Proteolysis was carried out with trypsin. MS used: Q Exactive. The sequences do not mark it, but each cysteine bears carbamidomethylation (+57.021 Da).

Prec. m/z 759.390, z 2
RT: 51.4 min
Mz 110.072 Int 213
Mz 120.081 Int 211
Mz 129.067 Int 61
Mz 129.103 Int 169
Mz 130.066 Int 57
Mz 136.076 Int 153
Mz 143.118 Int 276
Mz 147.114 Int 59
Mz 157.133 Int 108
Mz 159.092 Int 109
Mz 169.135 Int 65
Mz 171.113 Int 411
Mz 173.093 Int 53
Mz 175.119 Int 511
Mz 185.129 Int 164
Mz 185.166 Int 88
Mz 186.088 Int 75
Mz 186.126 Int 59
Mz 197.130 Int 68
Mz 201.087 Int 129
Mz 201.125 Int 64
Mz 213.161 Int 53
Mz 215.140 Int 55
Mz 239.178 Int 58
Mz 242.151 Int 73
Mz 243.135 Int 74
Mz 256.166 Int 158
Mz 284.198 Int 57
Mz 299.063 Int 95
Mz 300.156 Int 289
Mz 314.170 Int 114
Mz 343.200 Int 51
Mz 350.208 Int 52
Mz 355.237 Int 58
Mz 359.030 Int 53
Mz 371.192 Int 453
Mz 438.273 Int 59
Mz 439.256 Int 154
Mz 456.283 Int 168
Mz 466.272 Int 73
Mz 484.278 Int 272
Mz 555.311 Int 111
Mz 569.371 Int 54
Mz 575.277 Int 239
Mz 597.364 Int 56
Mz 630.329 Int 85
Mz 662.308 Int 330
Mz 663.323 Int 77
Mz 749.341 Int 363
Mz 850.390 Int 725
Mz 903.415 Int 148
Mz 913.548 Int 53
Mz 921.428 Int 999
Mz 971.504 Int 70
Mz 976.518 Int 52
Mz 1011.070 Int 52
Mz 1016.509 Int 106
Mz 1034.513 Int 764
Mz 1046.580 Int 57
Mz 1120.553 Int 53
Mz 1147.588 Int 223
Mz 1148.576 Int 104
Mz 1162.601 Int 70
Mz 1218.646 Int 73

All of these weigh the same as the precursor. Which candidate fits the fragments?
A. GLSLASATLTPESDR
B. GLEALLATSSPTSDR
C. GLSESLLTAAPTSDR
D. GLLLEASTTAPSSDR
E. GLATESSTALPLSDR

Result: B, GLEALLATSSPTSDR.

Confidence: 0.90
Ion assignments:
  143.118 a2
  157.133 internal AL-CO
  171.113 b2
  173.093 internal AT
  175.119 y1
  185.129 internal AL
  201.087 internal EA
  215.140 internal LE-CO
  243.135 internal LE
  300.156 b3
  314.170 internal LEA
  343.200 a4
  371.192 b4
  456.283 a5
  466.272 b5-H2O
  484.278 b5
  575.277 y5
  597.364 b6
  662.308 y6
  749.341 y7
  850.390 y8
  903.415 y9-H2O
  921.428 y9
  1016.509 y10-H2O
  1034.513 y10
  1147.588 y11
  1218.646 y12